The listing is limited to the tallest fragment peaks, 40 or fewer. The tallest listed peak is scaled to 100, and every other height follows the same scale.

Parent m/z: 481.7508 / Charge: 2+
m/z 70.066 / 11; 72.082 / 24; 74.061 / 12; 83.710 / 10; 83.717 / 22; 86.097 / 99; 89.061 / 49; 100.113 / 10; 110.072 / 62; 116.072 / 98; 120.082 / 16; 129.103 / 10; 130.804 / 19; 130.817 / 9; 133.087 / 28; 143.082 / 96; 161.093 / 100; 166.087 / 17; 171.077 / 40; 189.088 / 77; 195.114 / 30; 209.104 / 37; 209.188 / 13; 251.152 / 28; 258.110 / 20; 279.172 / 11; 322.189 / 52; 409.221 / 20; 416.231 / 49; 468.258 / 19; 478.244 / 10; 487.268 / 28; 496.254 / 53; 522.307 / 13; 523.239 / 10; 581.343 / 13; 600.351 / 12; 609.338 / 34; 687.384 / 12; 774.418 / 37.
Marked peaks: immonium T at 74.061 | immonium L/I at 86.097 | immonium H at 110.072 | immonium F at 120.082 | a2 at 161.093 | y1 at 166.087 | b2-H2O at 171.077 | b2 at 189.088 | int(AH) at 209.104 | int(HL) at 251.152 | b3-H2O at 258.110 | y2 at 279.172 | int(IAH) at 322.189 | int(SIAH) at 409.221 | y3 at 416.231 | y4 at 487.268 | y5 at 600.351 | y6 at 687.384 | y7 at 774.418
Possible sequences:
- STSSIAHLF [0.99]
Mods: none
Molecular formula: C43H67N11O14
Calculated monoisotopic mass: 961.4869 Da
Precursor error: +0.2 ppm
Share of listed intensity explained: 56%
Bonds covered: 7 of 8
Precursor neutral mass: 961.487 Da

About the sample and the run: Sample organism: Homo sapiens. About 98 million thawed leukemic blasts were snap-frozen. MHC class I peptides were immunopurified and analysed by label-free LC-MS/MS on a Q Exactive HF, mostly in two technical replicates per sample. The sample: material: leukemic blasts; clinical group: acute myeloid leukemia; extract: MHC class I peptides. Digestion protocol: none (no protease). Source instrument: Q Exactive HF.